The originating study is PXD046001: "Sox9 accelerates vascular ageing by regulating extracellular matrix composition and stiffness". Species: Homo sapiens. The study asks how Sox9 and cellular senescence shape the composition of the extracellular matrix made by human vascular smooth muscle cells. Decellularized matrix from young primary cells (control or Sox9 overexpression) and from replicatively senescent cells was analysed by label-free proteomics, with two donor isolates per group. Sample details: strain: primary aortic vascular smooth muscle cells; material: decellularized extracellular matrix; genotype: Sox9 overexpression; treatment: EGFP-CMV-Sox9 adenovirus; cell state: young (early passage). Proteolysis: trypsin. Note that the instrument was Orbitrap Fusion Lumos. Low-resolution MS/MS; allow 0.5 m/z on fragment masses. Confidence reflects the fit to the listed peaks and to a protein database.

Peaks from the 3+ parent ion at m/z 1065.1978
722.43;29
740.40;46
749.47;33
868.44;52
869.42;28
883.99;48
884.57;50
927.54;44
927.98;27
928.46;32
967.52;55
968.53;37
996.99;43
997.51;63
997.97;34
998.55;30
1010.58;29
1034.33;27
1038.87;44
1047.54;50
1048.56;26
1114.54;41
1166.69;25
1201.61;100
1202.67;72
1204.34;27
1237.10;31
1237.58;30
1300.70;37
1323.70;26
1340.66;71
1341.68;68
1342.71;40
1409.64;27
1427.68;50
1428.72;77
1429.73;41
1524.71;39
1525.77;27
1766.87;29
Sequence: FIFNTVGGFDEISPAGIQVSFVQYSDEVK
Est. probability: 90%
Not ruled out: none found
Calculated mass: 3192.5655 Da; Error: +1.9 ppm; Explained intensity: 60%; Bond coverage: 10 of 28; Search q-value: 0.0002; Source protein: Collagen alpha-1(XII) chain (COL12A1, Q99715); Position in protein: 2345-2373; Species: Homo sapiens; Neutral mass: 3192.572 Da
Explained peaks: y10 at 1201.61; y12 at 1428.72; y10 iso1 at 1202.67; b12 at 1340.66; b12 iso1 at 1341.68; y8 at 967.52; y7 at 868.44; b13 at 1427.68; y6 at 740.40; y17²⁺ at 927.54; b19²⁺ at 996.99; y9 at 1114.54; y12 iso1 at 1429.73; b14 or b28²⁺ at 1524.71; y8 iso1 at 968.53; y11 at 1300.70; y16 at 1766.87; b6 at 722.43; y7 iso1 at 869.42; b13-H2O at 1409.64; b12-NH3 at 1323.70